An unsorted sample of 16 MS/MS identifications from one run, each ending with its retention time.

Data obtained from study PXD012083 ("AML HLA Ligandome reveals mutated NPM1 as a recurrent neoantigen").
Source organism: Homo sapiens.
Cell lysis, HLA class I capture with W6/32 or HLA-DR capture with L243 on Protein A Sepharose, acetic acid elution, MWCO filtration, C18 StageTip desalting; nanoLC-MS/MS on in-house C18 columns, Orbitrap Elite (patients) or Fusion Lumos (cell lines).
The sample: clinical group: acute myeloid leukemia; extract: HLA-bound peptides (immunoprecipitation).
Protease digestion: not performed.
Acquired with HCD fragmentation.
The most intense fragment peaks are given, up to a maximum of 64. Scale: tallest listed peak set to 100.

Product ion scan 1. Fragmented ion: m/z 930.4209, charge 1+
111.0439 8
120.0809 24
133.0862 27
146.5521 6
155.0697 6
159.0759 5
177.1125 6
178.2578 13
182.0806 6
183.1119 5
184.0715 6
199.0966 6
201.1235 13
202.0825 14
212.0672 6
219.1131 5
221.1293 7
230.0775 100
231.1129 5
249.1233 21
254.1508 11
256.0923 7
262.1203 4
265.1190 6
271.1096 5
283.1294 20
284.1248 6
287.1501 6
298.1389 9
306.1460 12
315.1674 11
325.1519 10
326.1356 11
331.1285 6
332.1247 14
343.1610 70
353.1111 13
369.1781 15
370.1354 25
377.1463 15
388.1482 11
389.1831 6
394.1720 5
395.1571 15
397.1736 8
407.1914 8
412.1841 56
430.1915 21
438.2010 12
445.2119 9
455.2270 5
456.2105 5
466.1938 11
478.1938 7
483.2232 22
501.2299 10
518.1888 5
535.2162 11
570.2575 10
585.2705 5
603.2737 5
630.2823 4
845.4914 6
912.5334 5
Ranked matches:
1. NDISAFTY [99%]
Labelled peaks: 120.0809: immonium F, 159.0759: int. SA, 182.0806: y1, 183.1119: int. IS-H2O, 201.1235: int. IS, 202.0825: a2, 219.1131: int. AF, 221.1293: int. FT-CO, 230.0775: b2, 231.1129: int. FT-H2O, 249.1233: int. FT, 265.1190: y2-H2O, 283.1294: y2, 306.1460: int. SAF, 315.1674: a3, 343.1610: b3, 407.1914: int. SAFT, 412.1841: b4-H2O, 430.1915: b4, 483.2232: b5-H2O, 501.2299: b5, 570.2575: y5-H2O, 630.2823: b6-H2O
Elution time: 76.1 minutes

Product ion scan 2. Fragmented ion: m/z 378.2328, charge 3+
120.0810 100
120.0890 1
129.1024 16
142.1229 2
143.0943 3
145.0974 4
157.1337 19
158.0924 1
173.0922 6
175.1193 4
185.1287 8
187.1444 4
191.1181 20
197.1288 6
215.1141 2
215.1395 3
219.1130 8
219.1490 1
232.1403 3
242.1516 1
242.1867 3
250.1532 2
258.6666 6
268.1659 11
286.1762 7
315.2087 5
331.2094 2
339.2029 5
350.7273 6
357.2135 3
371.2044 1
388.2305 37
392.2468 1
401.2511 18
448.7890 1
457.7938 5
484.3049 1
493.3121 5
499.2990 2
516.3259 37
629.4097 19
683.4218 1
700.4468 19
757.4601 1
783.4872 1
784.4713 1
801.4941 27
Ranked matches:
1. FAITAIKGVGR [99%]
Labelled peaks: 120.0810: immonium F, 145.0974: int. TA-CO, 157.1337: int. AI-CO, 158.0924: y1-NH3, 173.0922: int. TA, 175.1193: y1, 185.1287: int. AI, 187.1444: int. IT-CO, 191.1181: a2, 197.1288: int. IT-H2O, 215.1141: y2-NH3, 215.1395: int. IT, 219.1130: b2, 232.1403: y2, 242.1867: int. IK, 250.1532: y5-NH3++, 258.6666: y5++, 268.1659: int. AIT-H2O, 286.1762: int. AIT, 315.2087: y6++, 331.2094: y3, 350.7273: y7++, 357.2135: int. AITA, 371.2044: y4-NH3, 388.2305: y4, 392.2468: y8-H2O++, 401.2511: y8++, 448.7890: y9-H2O++, 457.7938: y9++, 484.3049: y10-H2O++, 493.3121: y10++, 499.2990: y5-NH3, 516.3259: y5, 629.4097: y6, 683.4218: y7-NH3, 700.4468: y7, 783.4872: y8-H2O, 784.4713: b8-H2O, 801.4941: y8
Elution time: 62.1 minutes

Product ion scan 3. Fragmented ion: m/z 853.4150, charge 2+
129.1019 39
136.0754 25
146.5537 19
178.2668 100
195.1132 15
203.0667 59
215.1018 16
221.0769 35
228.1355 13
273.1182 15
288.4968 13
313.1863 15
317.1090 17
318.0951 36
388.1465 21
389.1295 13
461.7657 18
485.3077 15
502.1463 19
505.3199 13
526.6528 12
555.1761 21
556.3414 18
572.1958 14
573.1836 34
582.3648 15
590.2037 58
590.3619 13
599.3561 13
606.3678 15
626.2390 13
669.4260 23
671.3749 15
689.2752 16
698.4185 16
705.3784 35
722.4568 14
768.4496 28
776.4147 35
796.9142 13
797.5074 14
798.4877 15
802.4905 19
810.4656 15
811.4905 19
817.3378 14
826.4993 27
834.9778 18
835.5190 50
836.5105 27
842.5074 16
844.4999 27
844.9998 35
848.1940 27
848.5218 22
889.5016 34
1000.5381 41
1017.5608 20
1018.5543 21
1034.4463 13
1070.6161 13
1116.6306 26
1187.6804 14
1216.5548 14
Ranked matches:
1. SDDSNAVQLAKSLGVDS [99%]
Labelled peaks: 203.0667: b2, 221.0769: y2, 273.1182: int. SNA, 313.1863: int. QLA, 317.1090: int. DSN, 318.0951: b3, 388.1465: int. DSNA, 502.1463: b5-NH3, 572.1958: b6-H2O, 573.1836: b6-NH3, 590.2037: b6, 689.2752: b7, 705.3784: y7, 776.4147: y8, 817.3378: b8, 889.5016: y9, 1000.5381: y10-NH3, 1017.5608: y10, 1116.6306: y11, 1187.6804: y12
Elution time: 81.7 minutes

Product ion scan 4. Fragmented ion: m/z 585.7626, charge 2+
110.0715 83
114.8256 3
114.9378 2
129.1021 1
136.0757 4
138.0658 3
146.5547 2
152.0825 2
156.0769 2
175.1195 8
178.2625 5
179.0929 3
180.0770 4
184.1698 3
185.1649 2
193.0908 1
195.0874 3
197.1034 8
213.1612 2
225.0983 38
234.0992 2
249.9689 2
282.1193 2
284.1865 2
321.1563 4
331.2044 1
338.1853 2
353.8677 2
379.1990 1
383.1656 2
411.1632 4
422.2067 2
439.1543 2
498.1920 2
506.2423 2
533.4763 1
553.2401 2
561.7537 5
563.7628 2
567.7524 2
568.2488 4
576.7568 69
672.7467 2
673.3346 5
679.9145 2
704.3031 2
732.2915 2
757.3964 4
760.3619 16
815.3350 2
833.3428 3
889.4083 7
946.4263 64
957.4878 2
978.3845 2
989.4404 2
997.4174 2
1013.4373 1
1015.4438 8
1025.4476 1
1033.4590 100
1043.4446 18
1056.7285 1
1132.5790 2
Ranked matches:
1. HSGESSFTYR [99%]
Labelled peaks: 110.0715: immonium H, 136.0757: immonium Y, 175.1195: y1, 197.1034: a2, 225.0983: b2, 282.1193: b3, 321.1563: y2-NH3, 338.1853: y2, 383.1656: a4, 411.1632: b4, 422.2067: y3-NH3, 498.1920: b5, 576.7568: p-H2O++, 673.3346: y5, 704.3031: a7, 732.2915: b7, 760.3619: y6, 815.3350: b8-H2O, 833.3428: b8, 889.4083: y7, 946.4263: y8, 978.3845: b9-H2O, 1015.4438: y9-H2O, 1033.4590: y9
Elution time: 33.0 minutes

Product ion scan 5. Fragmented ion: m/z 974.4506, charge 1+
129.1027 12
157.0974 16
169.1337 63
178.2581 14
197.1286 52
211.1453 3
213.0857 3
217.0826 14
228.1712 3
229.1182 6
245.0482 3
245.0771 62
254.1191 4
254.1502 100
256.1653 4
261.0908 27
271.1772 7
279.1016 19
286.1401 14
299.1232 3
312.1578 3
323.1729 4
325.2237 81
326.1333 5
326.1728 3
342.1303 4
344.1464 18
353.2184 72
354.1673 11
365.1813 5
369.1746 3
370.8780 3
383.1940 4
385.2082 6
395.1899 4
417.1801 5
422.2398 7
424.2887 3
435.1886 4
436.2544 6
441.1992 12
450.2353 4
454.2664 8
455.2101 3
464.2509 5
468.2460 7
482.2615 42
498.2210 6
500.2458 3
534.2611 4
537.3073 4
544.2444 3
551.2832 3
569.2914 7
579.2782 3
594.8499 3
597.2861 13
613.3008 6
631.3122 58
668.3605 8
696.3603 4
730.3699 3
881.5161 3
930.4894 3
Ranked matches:
1. DEVPVGVEM [99%]
Labelled peaks: 217.0826: a2, 245.0771: b2, 254.1502: int. PVG, 256.1653: int. VGV, 261.0908: y2-H2O, 279.1016: y2, 286.1401: int. GVE, 326.1728: int. EVP, 344.1464: b3, 353.2184: int. VPVG, 385.2082: int. VGVE, 417.1801: y4-H2O, 435.1886: y4, 441.1992: b4, 482.2615: int. PVGVE, 534.2611: y5, 569.2914: a6, 579.2782: b6-H2O, 597.2861: b6, 613.3008: y6-H2O, 631.3122: y6, 668.3605: a7, 696.3603: b7
Elution time: 71.1 minutes

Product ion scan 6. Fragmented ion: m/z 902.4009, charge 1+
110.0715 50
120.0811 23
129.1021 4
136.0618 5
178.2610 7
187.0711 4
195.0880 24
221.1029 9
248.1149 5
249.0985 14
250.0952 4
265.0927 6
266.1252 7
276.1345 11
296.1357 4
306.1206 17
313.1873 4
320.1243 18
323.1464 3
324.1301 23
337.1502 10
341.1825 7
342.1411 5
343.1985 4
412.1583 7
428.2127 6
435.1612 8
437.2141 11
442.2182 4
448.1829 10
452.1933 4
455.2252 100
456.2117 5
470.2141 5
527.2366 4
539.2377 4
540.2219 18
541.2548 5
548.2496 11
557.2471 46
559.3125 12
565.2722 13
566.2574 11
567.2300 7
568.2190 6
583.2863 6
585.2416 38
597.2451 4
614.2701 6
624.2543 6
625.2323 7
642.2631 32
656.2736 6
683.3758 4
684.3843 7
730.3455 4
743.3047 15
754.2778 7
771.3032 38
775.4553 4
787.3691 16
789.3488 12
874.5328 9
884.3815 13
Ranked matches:
1. DGFQHGEL [99%]
Labelled peaks: 110.0715: immonium H, 120.0811: immonium F, 187.0711: int. GE, 195.0880: int. HG, 266.1252: int. QH, 276.1345: int. FQ, 306.1206: int. HGE-H2O, 320.1243: b3, 323.1464: int. QHG, 324.1301: int. HGE, 437.2141: y4-H2O, 448.1829: b4, 455.2252: y4, 470.2141: int. GFQH, 557.2471: a5, 565.2722: y5-H2O, 566.2574: y5-NH3, 567.2300: b5-H2O, 568.2190: b5-NH3, 583.2863: y5, 585.2416: b5, 614.2701: a6, 624.2543: b6-H2O, 625.2323: b6-NH3, 642.2631: b6, 730.3455: y6, 754.2778: b7-NH3, 771.3032: b7, 787.3691: y7, 884.3815: p-H2O
Elution time: 50.1 minutes

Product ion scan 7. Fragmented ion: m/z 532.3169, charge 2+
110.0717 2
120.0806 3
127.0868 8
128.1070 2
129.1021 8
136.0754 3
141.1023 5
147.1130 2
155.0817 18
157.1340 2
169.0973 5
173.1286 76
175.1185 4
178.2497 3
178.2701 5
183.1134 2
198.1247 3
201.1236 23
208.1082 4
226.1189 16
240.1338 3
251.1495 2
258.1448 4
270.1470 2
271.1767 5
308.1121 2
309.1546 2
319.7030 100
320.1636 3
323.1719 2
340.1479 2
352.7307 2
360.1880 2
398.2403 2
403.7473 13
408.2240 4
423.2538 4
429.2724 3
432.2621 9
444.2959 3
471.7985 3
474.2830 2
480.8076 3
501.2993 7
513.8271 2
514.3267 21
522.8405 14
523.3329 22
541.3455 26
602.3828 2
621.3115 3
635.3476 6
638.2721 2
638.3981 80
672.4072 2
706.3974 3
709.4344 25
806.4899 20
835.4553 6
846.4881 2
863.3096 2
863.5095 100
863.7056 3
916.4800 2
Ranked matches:
1. TVGPAPPGVLR [99%]
Labelled peaks: 127.0868: int. GP-CO, 141.1023: int. PA-CO, 155.0817: int. GP, 169.0973: int. PA, 173.1286: a2, 175.1185: y1, 183.1134: b2-H2O, 201.1236: b2, 226.1189: int. GPA, 240.1338: b3-H2O, 258.1448: b3, 271.1767: y5++, 319.7030: y6++, 323.1719: int. GPAP, 403.7473: y8++, 408.2240: b5-H2O, 432.2621: y9++, 444.2959: y4, 541.3455: y5, 638.3981: y6, 709.4344: y7, 806.4899: y8, 846.4881: y9-NH3, 863.5095: y9
Elution time: 52.8 minutes

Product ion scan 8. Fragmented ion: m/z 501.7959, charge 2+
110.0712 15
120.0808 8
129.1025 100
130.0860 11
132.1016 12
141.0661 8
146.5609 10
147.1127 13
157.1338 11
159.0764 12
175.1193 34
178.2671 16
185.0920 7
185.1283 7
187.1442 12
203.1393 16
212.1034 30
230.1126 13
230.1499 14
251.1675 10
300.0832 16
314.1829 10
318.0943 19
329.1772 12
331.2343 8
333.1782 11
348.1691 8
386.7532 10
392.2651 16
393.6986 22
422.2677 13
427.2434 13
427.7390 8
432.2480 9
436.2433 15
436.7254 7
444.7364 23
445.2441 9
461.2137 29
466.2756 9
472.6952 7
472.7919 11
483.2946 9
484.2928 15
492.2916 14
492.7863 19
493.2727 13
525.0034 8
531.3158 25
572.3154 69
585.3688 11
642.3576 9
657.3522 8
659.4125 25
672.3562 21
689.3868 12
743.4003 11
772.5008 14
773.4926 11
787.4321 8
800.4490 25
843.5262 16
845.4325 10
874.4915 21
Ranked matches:
1. KTIEEAKAI [90%]
2. KLAEETKAL [10%]
The evidence is split between these peptides.
Labelled peaks (top candidate): 132.1016: y1, 185.1283: y2-H2O, 203.1393: y2, 230.1499: b2, 331.2343: y3, 427.2434: b8-H2O++, 427.7390: b8-NH3++, 436.2433: b8++, 492.7863: p-H2O++, 531.3158: y5, 672.3562: b6, 800.4490: b7, 874.4915: y8
Elution time: 31.2 minutes

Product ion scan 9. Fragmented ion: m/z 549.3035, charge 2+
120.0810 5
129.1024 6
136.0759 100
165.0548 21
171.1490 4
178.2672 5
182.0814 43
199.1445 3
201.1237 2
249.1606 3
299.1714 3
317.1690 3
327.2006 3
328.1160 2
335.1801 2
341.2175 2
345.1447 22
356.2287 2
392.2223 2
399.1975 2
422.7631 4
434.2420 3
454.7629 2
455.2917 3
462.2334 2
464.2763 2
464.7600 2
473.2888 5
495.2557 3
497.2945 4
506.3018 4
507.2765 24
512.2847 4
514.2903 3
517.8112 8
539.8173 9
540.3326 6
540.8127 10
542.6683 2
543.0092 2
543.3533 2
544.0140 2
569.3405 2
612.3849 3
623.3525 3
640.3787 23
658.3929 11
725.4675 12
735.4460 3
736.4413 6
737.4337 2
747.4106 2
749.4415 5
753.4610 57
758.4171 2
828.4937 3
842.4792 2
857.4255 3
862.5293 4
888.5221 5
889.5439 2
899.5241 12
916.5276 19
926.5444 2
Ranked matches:
1. KLNVGGALYY [99%]
Labelled peaks: 136.0759: immonium Y, 182.0814: y1, 299.1714: int. GGAL, 327.2006: int. LNV, 345.1447: y2, 356.2287: b3, 569.3405: b6, 612.3849: a7, 623.3525: b7-NH3, 640.3787: b7, 725.4675: a8, 735.4460: b8-H2O, 736.4413: b8-NH3, 753.4610: b8, 916.5276: b9
Elution time: 69.8 minutes

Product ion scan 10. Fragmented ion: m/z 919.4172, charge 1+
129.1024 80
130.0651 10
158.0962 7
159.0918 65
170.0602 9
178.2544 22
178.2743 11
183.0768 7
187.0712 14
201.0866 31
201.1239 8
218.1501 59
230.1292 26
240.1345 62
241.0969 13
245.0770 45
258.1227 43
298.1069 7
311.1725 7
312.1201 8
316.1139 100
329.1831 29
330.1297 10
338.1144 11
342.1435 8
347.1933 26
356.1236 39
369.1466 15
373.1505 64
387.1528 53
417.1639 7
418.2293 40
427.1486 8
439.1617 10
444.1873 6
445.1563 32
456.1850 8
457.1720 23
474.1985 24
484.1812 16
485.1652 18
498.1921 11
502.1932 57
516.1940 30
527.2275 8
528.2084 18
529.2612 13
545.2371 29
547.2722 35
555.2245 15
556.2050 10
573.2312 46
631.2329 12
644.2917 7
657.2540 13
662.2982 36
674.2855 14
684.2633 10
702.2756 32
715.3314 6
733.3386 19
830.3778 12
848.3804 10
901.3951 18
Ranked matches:
1. WADEAEKA [99%]
Labelled peaks: 159.0918: immonium W, 183.0768: int. EA-H2O, 187.0712: int. AD, 201.0866: int. EA, 218.1501: y2, 230.1292: a2, 245.0770: int. DE, 258.1227: b2, 312.1201: int. EAE-H2O, 316.1139: int. ADE, 329.1831: y3-H2O, 330.1297: int. EAE, 347.1933: y3, 373.1505: b3, 387.1528: int. ADEA, 418.2293: y4, 445.1563: int. DEAE, 474.1985: a4, 484.1812: b4-H2O, 502.1932: b4, 529.2612: y5-H2O, 545.2371: a5, 547.2722: y5, 555.2245: b5-H2O, 573.2312: b5, 644.2917: y6-H2O, 662.2982: y6, 684.2633: b6-H2O, 702.2756: b6, 715.3314: y7-H2O, 733.3386: y7
Elution time: 34.0 minutes

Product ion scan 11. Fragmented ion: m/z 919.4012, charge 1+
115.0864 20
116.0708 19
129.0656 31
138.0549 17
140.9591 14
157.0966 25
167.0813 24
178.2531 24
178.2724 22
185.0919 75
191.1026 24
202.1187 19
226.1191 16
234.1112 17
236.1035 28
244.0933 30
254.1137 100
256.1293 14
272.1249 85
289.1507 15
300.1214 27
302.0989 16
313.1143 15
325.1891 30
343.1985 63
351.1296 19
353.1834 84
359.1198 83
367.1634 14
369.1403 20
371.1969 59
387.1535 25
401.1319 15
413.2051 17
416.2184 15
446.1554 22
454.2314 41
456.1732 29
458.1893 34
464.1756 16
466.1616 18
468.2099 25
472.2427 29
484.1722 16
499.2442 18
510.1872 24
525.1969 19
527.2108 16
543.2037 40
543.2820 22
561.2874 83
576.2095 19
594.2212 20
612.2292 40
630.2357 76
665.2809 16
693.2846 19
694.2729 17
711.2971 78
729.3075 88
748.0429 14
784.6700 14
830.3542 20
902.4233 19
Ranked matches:
1. GADDPSSVTA [99%]
Labelled peaks: 129.0656: b2, 191.1026: y2, 244.0933: b3, 254.1137: int. PSS-H2O, 272.1249: int. PSS, 300.1214: int. DPS, 302.0989: int. ADD, 359.1198: b4, 387.1535: int. DPSS, 456.1732: b5, 472.2427: int. PSSVT, 525.1969: b6-H2O, 543.2037: b6, 543.2820: y6-H2O, 561.2874: y6, 612.2292: b7-H2O, 630.2357: b7, 711.2971: b8-H2O, 729.3075: b8, 830.3542: b9
Elution time: 32.3 minutes

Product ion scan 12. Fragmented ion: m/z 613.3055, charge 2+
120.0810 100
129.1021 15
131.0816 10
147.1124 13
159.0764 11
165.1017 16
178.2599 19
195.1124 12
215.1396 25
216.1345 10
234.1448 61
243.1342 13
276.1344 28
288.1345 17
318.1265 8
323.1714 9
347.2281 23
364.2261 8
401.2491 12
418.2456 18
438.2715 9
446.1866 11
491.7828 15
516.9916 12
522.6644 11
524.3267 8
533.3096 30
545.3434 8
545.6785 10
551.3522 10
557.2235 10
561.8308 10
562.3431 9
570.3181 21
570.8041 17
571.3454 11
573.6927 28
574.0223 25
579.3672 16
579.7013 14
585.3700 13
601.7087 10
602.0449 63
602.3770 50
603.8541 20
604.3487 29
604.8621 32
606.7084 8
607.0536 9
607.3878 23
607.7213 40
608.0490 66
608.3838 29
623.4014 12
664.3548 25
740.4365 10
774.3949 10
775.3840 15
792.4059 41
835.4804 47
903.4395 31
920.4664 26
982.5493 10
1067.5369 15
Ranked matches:
1. GTFQQMWISK [99%]
Labelled peaks: 120.0810: immonium F, 129.1021: y1-H2O, 131.0816: a2, 147.1124: y1, 159.0764: b2, 216.1345: y2-H2O, 234.1448: y2, 288.1345: b3-H2O, 347.2281: y3, 446.1866: int. QMW, 533.3096: y4, 664.3548: y5, 774.3949: y6-H2O, 775.3840: y6-NH3, 792.4059: y6, 903.4395: y7-NH3, 920.4664: y7, 1067.5369: y8
Elution time: 76.5 minutes

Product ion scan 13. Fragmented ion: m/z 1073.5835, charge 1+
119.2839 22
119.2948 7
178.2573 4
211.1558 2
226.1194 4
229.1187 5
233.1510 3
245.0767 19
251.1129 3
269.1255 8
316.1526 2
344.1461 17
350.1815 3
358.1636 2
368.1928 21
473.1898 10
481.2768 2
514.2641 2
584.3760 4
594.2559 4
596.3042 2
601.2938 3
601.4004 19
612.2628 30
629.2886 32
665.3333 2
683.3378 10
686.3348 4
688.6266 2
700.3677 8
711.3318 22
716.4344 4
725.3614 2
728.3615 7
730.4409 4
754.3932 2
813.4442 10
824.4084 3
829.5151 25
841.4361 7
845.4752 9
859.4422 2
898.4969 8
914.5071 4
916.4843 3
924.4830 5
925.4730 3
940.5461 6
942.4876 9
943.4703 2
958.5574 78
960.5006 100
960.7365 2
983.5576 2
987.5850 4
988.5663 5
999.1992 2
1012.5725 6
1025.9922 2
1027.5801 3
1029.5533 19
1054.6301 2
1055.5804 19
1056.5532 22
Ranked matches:
1. DEVERVITI [99%]
Labelled peaks: 229.1187: int. EV, 233.1510: y2, 245.0767: b2, 316.1526: a3, 344.1461: b3, 358.1636: int. EVE, 473.1898: b4, 514.2641: int. EVER, 584.3760: y5-NH3, 601.2938: a5, 601.4004: y5, 612.2628: b5-NH3, 629.2886: b5, 711.3318: b6-NH3, 728.3615: b6, 730.4409: y6, 813.4442: a7, 824.4084: b7-NH3, 829.5151: y7, 841.4361: b7, 924.4830: b8-H2O, 925.4730: b8-NH3, 940.5461: y8-H2O, 942.4876: b8, 958.5574: y8, 1055.5804: p-H2O, 1056.5532: p-NH3
Elution time: 72.7 minutes

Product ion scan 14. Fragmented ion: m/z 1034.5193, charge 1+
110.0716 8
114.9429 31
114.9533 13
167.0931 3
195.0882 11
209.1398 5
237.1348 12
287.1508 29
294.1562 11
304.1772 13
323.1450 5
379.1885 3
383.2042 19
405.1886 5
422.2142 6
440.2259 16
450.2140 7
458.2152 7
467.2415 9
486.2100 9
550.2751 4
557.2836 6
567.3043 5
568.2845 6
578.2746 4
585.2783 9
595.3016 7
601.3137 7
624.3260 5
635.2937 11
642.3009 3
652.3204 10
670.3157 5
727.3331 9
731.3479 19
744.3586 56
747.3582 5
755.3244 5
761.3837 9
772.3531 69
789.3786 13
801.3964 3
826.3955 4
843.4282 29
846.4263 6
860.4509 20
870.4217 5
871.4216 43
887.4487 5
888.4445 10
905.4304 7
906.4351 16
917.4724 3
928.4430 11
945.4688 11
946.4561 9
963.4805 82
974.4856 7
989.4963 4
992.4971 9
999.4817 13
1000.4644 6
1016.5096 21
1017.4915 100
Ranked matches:
1. FRYQGHVGA [99%]
Labelled peaks: 110.0716: immonium H, 167.0931: int. GH-CO, 195.0882: int. GH, 209.1398: int. HV-CO, 237.1348: int. HV, 294.1562: int. GHV, 304.1772: b2, 323.1450: int. QGH, 383.2042: y4, 422.2142: int. QGHV, 440.2259: y5, 467.2415: b3, 486.2100: int. YQGH, 567.3043: a4, 568.2845: y6, 578.2746: b4-NH3, 595.3016: b4, 624.3260: a5, 635.2937: b5-NH3, 652.3204: b5, 731.3479: y7, 761.3837: a6, 772.3531: b6-NH3, 789.3786: b6, 860.4509: a7, 871.4216: b7-NH3, 887.4487: y8, 888.4445: b7, 917.4724: a8, 928.4430: b8-NH3, 945.4688: b8, 1016.5096: p-H2O, 1017.4915: p-NH3
Elution time: 36.3 minutes

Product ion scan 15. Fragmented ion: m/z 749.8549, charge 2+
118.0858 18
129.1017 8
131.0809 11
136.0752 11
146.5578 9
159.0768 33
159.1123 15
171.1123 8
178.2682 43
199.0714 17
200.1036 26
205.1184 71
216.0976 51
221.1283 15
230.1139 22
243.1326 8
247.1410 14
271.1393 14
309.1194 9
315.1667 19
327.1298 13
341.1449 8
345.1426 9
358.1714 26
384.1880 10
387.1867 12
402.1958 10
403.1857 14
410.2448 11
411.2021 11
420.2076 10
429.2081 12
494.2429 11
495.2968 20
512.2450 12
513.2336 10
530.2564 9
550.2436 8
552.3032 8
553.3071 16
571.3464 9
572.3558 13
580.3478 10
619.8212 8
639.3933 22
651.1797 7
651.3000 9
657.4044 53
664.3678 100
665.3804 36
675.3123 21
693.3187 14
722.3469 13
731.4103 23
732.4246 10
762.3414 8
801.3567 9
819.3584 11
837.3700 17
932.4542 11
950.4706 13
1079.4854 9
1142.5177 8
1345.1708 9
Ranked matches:
1. SAAQATYSGLESQSV [99%]
Labelled peaks: 118.0858: y1, 131.0809: a2, 136.0752: immonium Y, 159.0768: b2, 205.1184: y2, 230.1139: b3, 271.1393: int. AAQ, 315.1667: y3-H2O, 327.1298: int. ESQ-H2O, 341.1449: b4-NH3, 345.1426: int. ESQ, 358.1714: b4, 387.1867: int. SGLE, 402.1958: y4-H2O, 403.1857: y4-NH3, 411.2021: b5-H2O, 420.2076: y4, 429.2081: b5, 512.2450: b6-H2O, 513.2336: b6-NH3, 530.2564: b6, 675.3123: b7-H2O, 693.3187: b7, 762.3414: b8-H2O, 819.3584: b9-H2O, 837.3700: b9, 932.4542: b10-H2O, 1079.4854: b11
Elution time: 61.6 minutes

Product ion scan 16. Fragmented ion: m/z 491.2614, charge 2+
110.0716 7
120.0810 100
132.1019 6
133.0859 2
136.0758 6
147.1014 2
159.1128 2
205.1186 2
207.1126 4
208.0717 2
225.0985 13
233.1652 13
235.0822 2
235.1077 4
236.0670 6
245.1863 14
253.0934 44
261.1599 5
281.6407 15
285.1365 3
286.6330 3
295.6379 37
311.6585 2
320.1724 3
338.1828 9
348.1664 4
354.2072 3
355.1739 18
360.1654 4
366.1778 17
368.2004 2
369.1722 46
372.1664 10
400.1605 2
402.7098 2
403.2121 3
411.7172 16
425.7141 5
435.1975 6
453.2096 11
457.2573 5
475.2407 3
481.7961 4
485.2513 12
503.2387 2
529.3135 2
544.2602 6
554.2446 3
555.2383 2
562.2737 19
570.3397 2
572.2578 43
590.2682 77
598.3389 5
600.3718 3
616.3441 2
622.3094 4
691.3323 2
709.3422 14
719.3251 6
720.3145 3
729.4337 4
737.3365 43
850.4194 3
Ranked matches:
1. DHISHFIL [99%]
Labelled peaks: 110.0716: immonium H, 120.0810: immonium F, 132.1019: y1, 225.0985: a2, 233.1652: int. FI-CO, 235.0822: b2-H2O, 245.1863: y2, 253.0934: b2, 261.1599: int. FI, 285.1365: int. HF, 286.6330: b5-H2O++, 295.6379: b5++, 338.1828: a3, 348.1664: b3-H2O, 360.1654: b6-H2O++, 366.1778: b3, 369.1722: b6++, 372.1664: int. SHF, 425.7141: b7++, 435.1975: b4-H2O, 453.2096: b4, 475.2407: int. HISH, 485.2513: int. ISHF, 529.3135: y4, 562.2737: a5, 572.2578: b5-H2O, 590.2682: b5, 598.3389: y5-H2O, 616.3441: y5, 709.3422: a6, 719.3251: b6-H2O, 729.4337: y6, 737.3365: b6, 850.4194: b7
Elution time: 69.7 minutes